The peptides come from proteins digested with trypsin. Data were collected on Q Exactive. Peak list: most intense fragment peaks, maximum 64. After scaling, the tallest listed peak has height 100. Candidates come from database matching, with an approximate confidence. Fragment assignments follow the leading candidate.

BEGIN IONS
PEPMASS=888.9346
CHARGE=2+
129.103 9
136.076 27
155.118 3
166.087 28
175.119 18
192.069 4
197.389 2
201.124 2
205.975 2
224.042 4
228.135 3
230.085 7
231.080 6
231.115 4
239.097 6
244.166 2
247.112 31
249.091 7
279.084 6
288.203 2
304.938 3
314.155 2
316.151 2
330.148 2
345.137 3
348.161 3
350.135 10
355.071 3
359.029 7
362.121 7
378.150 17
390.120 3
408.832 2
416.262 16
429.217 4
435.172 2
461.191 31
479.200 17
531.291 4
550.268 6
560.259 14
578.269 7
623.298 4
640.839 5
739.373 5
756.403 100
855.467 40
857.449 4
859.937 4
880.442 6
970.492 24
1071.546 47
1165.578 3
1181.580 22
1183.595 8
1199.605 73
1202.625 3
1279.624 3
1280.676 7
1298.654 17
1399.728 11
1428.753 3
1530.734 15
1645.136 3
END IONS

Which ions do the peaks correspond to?
mz,ion
175.12,y(1)
288.20,y(2)
416.26,y(3)
531.29,y(4)
756.40,y(6)
855.47,y(7)
970.49,y(8)
1071.55,y(9)
1199.61,y(10)
1399.73,y(12)
247.11,b(2)
378.15,b(3)
479.20,b(4)
578.27,b(5)
739.37,y(6)-NH3
1181.58,y(10)-H2O
1280.68,y(11)-H2O
640.84,y(11)-H2O^2
314.16,b(3)-CH4SO
461.19,b(4)-H2O
560.26,b(5)-H2O
201.12,TV internal
228.14,VQ internal
279.08,M(ox)M internal
316.15,TDV internal

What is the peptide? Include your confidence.
VM(ox)MTVQTDVPQDQIR
Est. probability: 90%
Close rivals: VMM(ox)TVQTDVPQDQIR 10%
These differ only in where the modification sits.

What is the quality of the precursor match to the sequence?
The theoretical m/z is 888.9346, which gives an error of 0.0 ppm.